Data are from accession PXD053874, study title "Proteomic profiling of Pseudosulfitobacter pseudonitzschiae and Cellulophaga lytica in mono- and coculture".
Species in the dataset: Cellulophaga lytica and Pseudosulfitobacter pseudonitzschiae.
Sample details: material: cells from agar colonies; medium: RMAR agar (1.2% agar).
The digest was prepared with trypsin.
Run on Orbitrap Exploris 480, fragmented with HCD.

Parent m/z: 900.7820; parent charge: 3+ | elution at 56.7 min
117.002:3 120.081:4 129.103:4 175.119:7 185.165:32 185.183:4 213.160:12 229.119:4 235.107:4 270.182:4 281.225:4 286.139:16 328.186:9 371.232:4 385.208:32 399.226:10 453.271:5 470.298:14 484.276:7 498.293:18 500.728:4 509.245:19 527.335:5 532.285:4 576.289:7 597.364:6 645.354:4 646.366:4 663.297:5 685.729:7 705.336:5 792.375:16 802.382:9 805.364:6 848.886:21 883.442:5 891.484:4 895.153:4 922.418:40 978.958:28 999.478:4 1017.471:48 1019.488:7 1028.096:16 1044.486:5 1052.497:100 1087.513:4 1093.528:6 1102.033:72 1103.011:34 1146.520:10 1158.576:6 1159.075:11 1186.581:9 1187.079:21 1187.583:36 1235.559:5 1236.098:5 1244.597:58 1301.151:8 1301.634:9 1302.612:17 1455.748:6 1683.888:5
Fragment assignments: 120.081 [imm. F], 175.119 [y(1)], 185.165 [a(2)], 213.160 [b(2)], 229.119 [int. LD], 235.107 [int. FS], 270.182 [int. GLV], 286.139 [int. LDG], 328.186 [b(3)], 385.208 [b(4)], 399.226 [int. LDGL], 470.298 [a(5)], 498.293 [b(5)], 500.728 [y(8)-NH3^2+], 509.245 [y(8)^2+], 576.289 [y(4)], 597.364 [b(6)], 705.336 [y(5)], 792.375 [y(6)], 805.364 [y(14)^2+], 848.886 [y(15)^2+], 922.418 [y(16)^2+], 978.958 [y(17)^2+], 999.478 [y(8)-H2O], 1017.471 [y(8)], 1052.497 [y(18)^2+], 1093.528 [y(19)-NH3^2+], 1102.033 [y(19)^2+], 1146.520 [y(9)], 1158.576 [y(20)^2+], 1159.075 [y(20)^2+ isotope], 1187.079 [y(21)^2+], 1187.583 [y(21)^2+ isotope], 1236.098 [y(22)-NH3^2+], 1244.597 [y(22)^2+], 1301.151 [y(23)^2+], 1302.612 [y(11)], 1455.748 [b(14)], 1683.888 [b(16)]
Leading candidate: VLDGLVFLFSAVDGVEPQSETNWR with a sodium ion in place of a proton (+21.982 Da); the site is not settled (0.90)
Neutral mass: 2699.324 Da